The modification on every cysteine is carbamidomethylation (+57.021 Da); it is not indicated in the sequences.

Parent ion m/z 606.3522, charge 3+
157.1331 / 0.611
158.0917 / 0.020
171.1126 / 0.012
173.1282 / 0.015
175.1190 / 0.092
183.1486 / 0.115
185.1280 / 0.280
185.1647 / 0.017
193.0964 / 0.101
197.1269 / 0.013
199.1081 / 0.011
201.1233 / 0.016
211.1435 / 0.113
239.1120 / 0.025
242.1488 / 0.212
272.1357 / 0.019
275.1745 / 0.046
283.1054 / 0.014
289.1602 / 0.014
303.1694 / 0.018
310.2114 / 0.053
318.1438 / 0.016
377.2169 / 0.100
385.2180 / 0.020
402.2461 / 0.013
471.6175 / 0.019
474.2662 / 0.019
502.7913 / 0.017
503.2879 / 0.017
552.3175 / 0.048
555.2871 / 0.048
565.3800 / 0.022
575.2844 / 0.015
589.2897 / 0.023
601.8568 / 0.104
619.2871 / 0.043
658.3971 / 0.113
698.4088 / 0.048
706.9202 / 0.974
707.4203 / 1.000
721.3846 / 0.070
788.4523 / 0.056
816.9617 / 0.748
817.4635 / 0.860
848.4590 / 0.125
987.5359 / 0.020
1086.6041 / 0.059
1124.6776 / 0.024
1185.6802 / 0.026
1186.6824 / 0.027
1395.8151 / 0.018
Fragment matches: {"y1 +R": 175.1190, "y3 +GG": 289.1602, "y4 +L": 402.2461, "y8": 848.4590, "y9²⁺ +R": 502.7913, "y10²⁺ +V": 552.3175, "y11²⁺ +V": 601.8568, "y12²⁺ +L": 658.3971, "y13²⁺ +P": 706.9202, "y14²⁺ +Y": 788.4523, "y15²⁺ +G": 816.9617, "b2 +AI": 185.1280, "b3 +G": 242.1488, "y1-NH3": 158.0917, "y3-NH3": 272.1357, "y4-NH3": 385.2180, "y9-NH3": 987.5359, "y10-NH3": 1086.6041, "y11-NH3": 1185.6802, "y13-NH3": 1395.8151, "y13-NH3²⁺": 698.4088, "a2": 157.1331, "internal IG": 171.1126, "internal PL-CO": 183.1486, "internal PL": 211.1435, "internal PLV": 310.2114, "internal GYP": 318.1438, "internal PLVVR": 565.3800, "y13²⁺ iso1": 707.4203, "y15²⁺ iso1": 817.4635, "y11-NH3 iso1": 1186.6824}
Interpretation: AIGYPLVVRPSYVLGGR (almost certain, 99%)
PTMs: none | Elemental formula: C85H137N23O21 | Calculated mass: 1816.0359 Da | Matched intensity: 90% | Bond coverage: 11 of 16 | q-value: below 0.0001 | Taxon: Pseudomonas aeruginosa | Order not fixed by the main ion series: A1-I2, P10-V13

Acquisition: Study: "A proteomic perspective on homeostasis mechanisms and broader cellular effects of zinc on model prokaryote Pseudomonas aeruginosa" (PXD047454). The biological material was derived from Pseudomonas aeruginosa PAO1. Conditions of this sample: material: cells; medium: M9 minimal medium; time: 16 h (mid-log phase). Protease used: trypsin. The instrument in this experiment was Q Exactive.